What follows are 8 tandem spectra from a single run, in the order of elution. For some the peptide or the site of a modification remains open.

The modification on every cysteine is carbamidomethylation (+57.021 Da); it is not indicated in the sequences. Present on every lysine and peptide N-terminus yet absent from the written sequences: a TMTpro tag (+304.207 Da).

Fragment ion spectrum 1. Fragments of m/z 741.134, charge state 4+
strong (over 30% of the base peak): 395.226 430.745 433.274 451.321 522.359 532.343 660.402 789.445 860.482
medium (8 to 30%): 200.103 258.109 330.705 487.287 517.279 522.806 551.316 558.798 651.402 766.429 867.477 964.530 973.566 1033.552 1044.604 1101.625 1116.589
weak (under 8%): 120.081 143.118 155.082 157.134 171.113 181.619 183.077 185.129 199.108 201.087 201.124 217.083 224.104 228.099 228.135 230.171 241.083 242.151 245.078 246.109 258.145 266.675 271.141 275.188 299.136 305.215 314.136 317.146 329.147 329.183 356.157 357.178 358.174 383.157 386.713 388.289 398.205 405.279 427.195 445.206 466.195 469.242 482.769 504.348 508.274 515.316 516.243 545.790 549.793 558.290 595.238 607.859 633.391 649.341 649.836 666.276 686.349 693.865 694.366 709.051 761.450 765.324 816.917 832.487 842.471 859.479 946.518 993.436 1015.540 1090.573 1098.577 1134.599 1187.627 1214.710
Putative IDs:
- QVQEAIAGISSAAQATS[Phospho]PTDEAK [secure, 98%]
Interpreted peaks:
internal-GI-28	143.118
internal-AI-28	157.134
internal-GI	171.113
internal-EA-18	183.077
internal-AI	185.129
internal-PT	199.108
internal-AQ	200.103
internal-EA	201.087
internal-IS	201.124
internal-TD	217.083
internal-SSA-18	228.099
internal-VQ	228.135
internal-IAG	242.151
internal-DE	245.078
internal-SSA	246.109
internal-QE	258.109
internal-GIS	258.145
internal-AAQ	271.141
intact tag	305.215
internal-PTD	314.136
internal-SSAA	317.146
internal-QEA	329.147
internal-AGIS	329.183
internal-VQE	357.178
internal-SAAQ	358.174
a1	405.279
b1	433.274
y1	451.321
y6^2	482.769
a2	504.348
b2-17	515.316
y7-98^2	517.279
y2	522.359
b2	532.343
y3-18	633.391
y3	651.402
b3	660.402
a4	761.450
y4	766.429
b4	789.445
a5	832.487
b5-18	842.471
b5	860.482
y5	867.477
y6-18	946.518
y6	964.530
b6	973.566
y7-98	1033.552
b7	1044.604
b8	1101.625
y8-98	1134.599
b9	1214.710

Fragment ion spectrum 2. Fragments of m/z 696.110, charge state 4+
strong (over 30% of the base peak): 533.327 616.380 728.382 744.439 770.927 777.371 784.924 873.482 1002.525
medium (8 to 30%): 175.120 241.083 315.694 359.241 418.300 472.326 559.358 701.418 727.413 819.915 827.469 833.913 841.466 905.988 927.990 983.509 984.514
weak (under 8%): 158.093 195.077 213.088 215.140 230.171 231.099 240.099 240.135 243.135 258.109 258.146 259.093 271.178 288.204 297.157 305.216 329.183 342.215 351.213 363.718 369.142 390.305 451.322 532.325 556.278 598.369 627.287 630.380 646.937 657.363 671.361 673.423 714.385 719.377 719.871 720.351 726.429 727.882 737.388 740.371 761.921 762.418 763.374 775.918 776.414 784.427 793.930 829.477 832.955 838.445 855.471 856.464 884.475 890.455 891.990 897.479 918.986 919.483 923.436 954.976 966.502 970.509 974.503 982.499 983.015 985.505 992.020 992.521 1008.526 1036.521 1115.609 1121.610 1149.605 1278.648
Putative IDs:
- LDPAQSAS[Phospho]RENLLEEQGSIALR [favoured, 65%]
- LDPAQS[Phospho]ASRENLLEEQGSIALR [outside chance, 35%]
Interpreted peaks under the best match:
y1-17	158.093
y1	175.120
internal-DP	213.088
internal-LE-28	215.140
internal-EE-28	231.099
internal-EQ-18	240.099
internal-GSI-18	240.135
internal-EE-18	241.083
internal-LE	243.135
internal-EQ	258.109
internal-GSI	258.146
internal-EE	259.093
y2-17	271.178
y2	288.204
internal-PAQ	297.157
intact tag	305.216
internal-GSIA	329.183
y3-17	342.215
y3	359.241
y7-18^2	363.718
a1	390.305
b1	418.300
y4	472.326
b2	533.327
y5	559.358
y6-18	598.369
y6	616.380
b3	630.380
b10-98^2	671.361
a4	673.423
b4	701.418
b10^2	720.351
y7-18	726.429
y7-17	727.413
y13-17^2	727.882
b11-98^2	728.382
y7	744.439
b11^2	777.371
b12-98^2	784.924
b5	829.477
b12^2	833.913
b13-98^2	841.466
y8-18	855.471
y8	873.482
y16-98^2	884.475
b13^2	890.455
b14-98^2	905.988
y17-98^2	927.990
b14^2	954.976
y9-18	984.514
y9-17	985.505
y18-98^2	992.020
y18-98^2 iso1	992.521
y9	1002.525
y10	1115.609

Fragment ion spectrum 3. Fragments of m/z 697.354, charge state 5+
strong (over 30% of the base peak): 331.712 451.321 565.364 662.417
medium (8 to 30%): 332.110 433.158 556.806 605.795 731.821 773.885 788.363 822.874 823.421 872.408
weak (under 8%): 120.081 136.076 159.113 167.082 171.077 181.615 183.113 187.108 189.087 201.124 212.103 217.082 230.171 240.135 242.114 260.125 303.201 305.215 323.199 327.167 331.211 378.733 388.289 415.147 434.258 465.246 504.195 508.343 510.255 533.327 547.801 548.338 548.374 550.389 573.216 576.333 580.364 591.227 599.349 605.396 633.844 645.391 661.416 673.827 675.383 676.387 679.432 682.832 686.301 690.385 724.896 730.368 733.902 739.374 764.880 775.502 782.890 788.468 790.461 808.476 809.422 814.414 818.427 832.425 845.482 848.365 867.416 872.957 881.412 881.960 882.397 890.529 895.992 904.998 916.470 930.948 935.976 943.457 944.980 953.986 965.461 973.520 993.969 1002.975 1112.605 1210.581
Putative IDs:
- EVS[Phospho]SRPST[Phospho]PGLSVVSGISATSEDIPNK [outside chance, 35%]
- EVS[Phospho]SRPS[Phospho]TPGLSVVSGISATSEDIPNK [outside chance, 25%]
- EVSS[Phospho]RPST[Phospho]PGLSVVSGISATSEDIPNK [outside chance, 20%]
- EVSS[Phospho]RPS[Phospho]TPGLSVVSGISATSEDIPNK [outside chance, 15%]
Interpreted peaks under the best match:
internal-SV-28	159.113
internal-TS-18	171.077
internal-LS-18	183.113
internal-SV	187.108
internal-TS	189.087
internal-LS	201.124
internal-PN	212.103
internal-SE	217.082
internal-SAT-18	242.114
internal-SAT	260.125
intact tag	305.215
y3-17^2	323.199
y3^2	331.712
internal-SED	332.110
internal-TSED	433.158
b1	434.258
y1	451.321
b2	533.327
y2-17	548.338
y2	565.364
b8-98^2	605.795
y3-17	645.391
y3	662.417
b10-98^2	682.832
b10^2	731.821
b11-98^2	739.374
y4	775.502
b12-98^2	782.890
b11^2	788.363
b12-18^2	822.874
b13-98^2	832.425
b5-98	845.482
b13-18^2	872.408
b13^2	881.412
b14-98^2	881.960
y5	890.529
b14^2	930.948
b5	943.457
b16-98^2	953.986
b15-18^2	965.461
b16-18^2	993.969
b16^2	1002.975
b8-98	1210.581

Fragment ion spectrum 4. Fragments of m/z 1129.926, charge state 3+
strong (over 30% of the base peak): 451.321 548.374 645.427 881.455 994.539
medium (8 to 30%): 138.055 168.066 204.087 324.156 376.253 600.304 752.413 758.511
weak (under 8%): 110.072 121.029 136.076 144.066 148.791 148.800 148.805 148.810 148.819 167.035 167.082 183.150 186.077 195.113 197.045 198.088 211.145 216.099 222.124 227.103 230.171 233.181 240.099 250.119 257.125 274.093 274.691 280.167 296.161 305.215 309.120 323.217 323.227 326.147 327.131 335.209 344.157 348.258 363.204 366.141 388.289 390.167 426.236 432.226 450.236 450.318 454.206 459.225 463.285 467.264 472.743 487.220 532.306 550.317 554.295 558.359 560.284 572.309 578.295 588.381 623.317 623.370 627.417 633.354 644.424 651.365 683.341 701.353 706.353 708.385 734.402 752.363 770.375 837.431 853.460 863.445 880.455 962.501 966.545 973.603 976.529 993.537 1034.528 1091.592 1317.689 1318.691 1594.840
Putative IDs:
- ASSTTELPPEYLTS[Phospho]PLSQQSQLPPK [uncertain, 55%]
- ASSTTELPPEYLTSPLS[Phospho]QQSQLPPK [outside chance, 25%]
- ASSTTELPPEY[Phospho]LTSPLSQQSQLPPK [outside chance, 10%]
- ASSTTELPPEYLT[Phospho]SPLSQQSQLPPK [outside chance, 5%]
Interpreted peaks under the best match:
immonium Y	136.076
internal-LP-28	183.150
internal-PP	195.113
internal-SQ-18	198.088
internal-LP	211.145
internal-SQ	216.099
internal-PE	227.103
internal-QQ	257.125
y2^2	274.691
intact tag	305.215
y3^2	323.217
internal-PPE	324.156
internal-SQQ-18	326.147
internal-SQQ	344.157
a1	348.258
b1	376.253
internal-PEY	390.167
internal-PLSQ	426.236
y1	451.321
b2	463.285
internal-PPEY	487.220
b3-18	532.306
y2	548.374
b3	550.317
internal-PLSQQ	554.295
internal-PPEYL	600.304
a4	623.370
y3-18	627.417
b4-18	633.354
y3	645.427
b4	651.365
internal-PPEYLT	701.353
b5-18	734.402
b5	752.413
y4	758.511
a6	853.460
b6-18	863.445
b6	881.455
a7	966.545
y6	973.603
b7-18	976.529
b7	994.539
b8	1091.592
b10	1317.689
y20^2	1318.691

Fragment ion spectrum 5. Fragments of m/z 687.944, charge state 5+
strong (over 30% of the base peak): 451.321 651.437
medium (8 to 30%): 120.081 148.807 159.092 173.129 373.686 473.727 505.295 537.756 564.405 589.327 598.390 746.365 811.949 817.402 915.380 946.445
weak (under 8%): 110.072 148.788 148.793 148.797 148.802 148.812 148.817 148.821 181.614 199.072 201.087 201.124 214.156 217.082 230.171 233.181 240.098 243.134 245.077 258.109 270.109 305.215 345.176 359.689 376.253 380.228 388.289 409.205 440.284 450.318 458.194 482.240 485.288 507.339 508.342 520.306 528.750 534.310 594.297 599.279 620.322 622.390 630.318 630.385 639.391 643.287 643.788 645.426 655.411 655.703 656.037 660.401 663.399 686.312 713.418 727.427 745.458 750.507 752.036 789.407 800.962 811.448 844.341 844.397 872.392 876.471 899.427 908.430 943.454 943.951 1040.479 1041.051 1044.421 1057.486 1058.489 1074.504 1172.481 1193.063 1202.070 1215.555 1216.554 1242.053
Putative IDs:
- AEDS[Phospho]GAEQLASEIEPSREESWVSIK [secure, 99%]
Interpreted peaks:
immonium W	159.092
internal-SI-28	173.129
internal-SE-18	199.072
internal-AE	201.087
internal-SI	201.124
internal-SE	217.082
internal-EQ-18	240.098
internal-EI	243.134
internal-ED	245.077
internal-EQ	258.109
intact tag	305.215
b1	376.253
y1	451.321
b2	505.295
y2	564.405
internal-PSREE	599.279
b3	620.322
y3	651.437
internal-PSREES	686.312
b5-98	746.365
y4	750.507
y11^2	811.448
y11^2 iso1	811.949
b6-98	817.402
b5	844.341
b6	915.380
b7-98	946.445
b7	1044.421
b8-98	1074.504
b8	1172.481
b20-17^2	1242.053

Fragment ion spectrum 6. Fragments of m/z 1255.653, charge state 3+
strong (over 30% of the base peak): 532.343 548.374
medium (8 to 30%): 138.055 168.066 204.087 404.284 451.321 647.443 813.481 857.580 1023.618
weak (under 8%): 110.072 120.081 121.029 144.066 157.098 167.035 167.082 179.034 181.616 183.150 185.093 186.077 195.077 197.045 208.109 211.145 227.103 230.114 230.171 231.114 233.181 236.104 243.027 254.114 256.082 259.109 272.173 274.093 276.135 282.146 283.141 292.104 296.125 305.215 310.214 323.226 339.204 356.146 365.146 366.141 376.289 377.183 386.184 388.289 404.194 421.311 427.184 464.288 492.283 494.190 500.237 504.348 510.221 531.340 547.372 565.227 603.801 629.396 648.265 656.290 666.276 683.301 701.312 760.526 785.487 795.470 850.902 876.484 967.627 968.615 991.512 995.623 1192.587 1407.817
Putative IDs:
- VQPPSPLPSSIDSNSS[Phospho]PEEATQFQPIVPK [uncertain, 50%]
- VQPPSPLPSSIDS[Phospho]NSSPEEATQFQPIVPK [outside chance, 15%]
- VQPPSPLPSSIDSNS[Phospho]SPEEATQFQPIVPK [outside chance, 10%]
- VQPPSPLPSSIDSNSSPEEAT[Phospho]QFQPIVPK [outside chance, 10%]
Interpreted peaks under the best match:
immonium F	120.081
internal-PS-28	157.098
internal-PS-18	167.082
internal-PL-28	183.150
internal-PS	185.093
internal-PL	211.145
internal-PE	227.103
internal-TQ	230.114
internal-QF	276.135
internal-PPS	282.146
intact tag	305.215
internal-PIV	310.214
internal-QPI	339.204
internal-PEE	356.146
a1	376.289
internal-TQF	377.183
internal-QFQ	404.194
b1	404.284
internal-PEEA	427.184
y1	451.321
internal-PPSPL	492.283
internal-PSSID	500.237
a2	504.348
b2	532.343
y2	548.374
b3	629.396
y3	647.443
internal-PEEATQ	656.290
y4	760.526
a5	785.487
b5-18	795.470
b5	813.481
y5	857.580
y6-17	968.615
a7	995.623
b7	1023.618
b11	1407.817

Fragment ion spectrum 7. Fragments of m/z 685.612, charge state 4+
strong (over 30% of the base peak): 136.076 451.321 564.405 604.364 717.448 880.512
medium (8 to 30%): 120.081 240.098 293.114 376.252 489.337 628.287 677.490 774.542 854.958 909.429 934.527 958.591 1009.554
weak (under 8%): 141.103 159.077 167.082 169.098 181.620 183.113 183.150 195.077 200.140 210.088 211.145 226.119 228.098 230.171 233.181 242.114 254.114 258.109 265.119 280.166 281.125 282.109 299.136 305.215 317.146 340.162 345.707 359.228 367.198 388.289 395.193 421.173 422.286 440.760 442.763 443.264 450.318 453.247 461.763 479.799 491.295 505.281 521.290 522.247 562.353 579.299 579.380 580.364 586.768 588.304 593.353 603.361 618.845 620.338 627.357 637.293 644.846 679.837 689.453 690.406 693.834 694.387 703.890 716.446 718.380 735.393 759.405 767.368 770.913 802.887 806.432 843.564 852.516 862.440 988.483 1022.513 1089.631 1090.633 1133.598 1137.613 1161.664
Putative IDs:
- AIDIYEQVGTSAMDS[Phospho]PLLK [secure, 99%]
Interpreted peaks:
immonium Y	136.076
internal-GT	159.077
internal-PL-28	183.150
internal-PL	211.145
internal-EQ-18	240.098
internal-EQ	258.109
internal-YE-28	265.119
internal-YE	293.114
intact tag	305.215
internal-GTSA	317.146
b1	376.252
internal-YEQ	421.173
y5-98^2	422.286
y1	451.321
y6-98^2	479.799
b2	489.337
y2	564.405
b3	604.364
y3	677.490
a4	689.453
b4	717.448
y4	774.542
y5-98	843.564
a5	852.516
b5	880.512
y6-98	958.591
b6	1009.554
y7-98	1089.631
y7-98 iso1	1090.633
y18-98^2	1133.598
b7	1137.613

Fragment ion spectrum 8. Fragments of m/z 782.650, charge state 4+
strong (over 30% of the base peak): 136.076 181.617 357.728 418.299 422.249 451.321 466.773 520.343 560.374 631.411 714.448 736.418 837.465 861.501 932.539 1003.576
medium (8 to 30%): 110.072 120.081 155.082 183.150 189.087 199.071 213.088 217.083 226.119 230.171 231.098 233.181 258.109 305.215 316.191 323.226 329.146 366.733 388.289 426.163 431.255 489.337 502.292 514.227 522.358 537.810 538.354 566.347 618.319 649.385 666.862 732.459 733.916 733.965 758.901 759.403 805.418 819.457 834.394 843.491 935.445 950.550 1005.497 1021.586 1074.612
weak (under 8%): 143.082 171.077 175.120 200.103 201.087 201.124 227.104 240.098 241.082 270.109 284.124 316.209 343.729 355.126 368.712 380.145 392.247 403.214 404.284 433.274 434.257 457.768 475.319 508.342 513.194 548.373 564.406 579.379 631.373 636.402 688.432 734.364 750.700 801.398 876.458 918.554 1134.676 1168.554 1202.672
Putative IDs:
- IAAATEAAAQENASEYLAITSES[Phospho]K [secure, 98%]
Interpreted peaks:
immonium Y	136.076
internal-AA	143.082
internal-TS-18	171.077
internal-TS	189.087
internal-SE-18	199.071
internal-AQ	200.103
internal-EA	201.087
internal-TE-18	213.088
internal-SE	217.083
internal-TE	231.098
internal-QE-18	240.098
internal-QE	258.109
intact tag	305.215
internal-AQE	329.146
y4-98^2	368.712
internal-SEY	380.145
b1	418.299
y1	451.321
b2	489.337
y2-98	520.343
b3	560.374
y2	618.319
b4	631.411
y3-98	649.385
b5-18	714.448
b5	732.459
y4-98	736.418
y4	834.394
y5-98	837.465
b6-18	843.491
b6	861.501
b7	932.539
y5	935.445
y6-98	950.550
b8	1003.576
y7-98	1021.586
b9	1074.612
y8-98	1134.676
b10	1202.672

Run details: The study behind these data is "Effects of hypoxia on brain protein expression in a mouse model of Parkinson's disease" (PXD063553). Organism(s): Mus musculus. Experimental condition: strain: C57BL/6J; material: substantia nigra; extract: phosphopeptide enrichment (Fe-NTA); method: TMTpro multiplex, Orbitrap LC-MS/MS; mixed conditions: alpha-synuclein monomer or preformed fibril injection, normoxia (21% oxygen) or hypoxia (11% oxygen). Digestion was done with trypsin. Note that fragmentation was by HCD.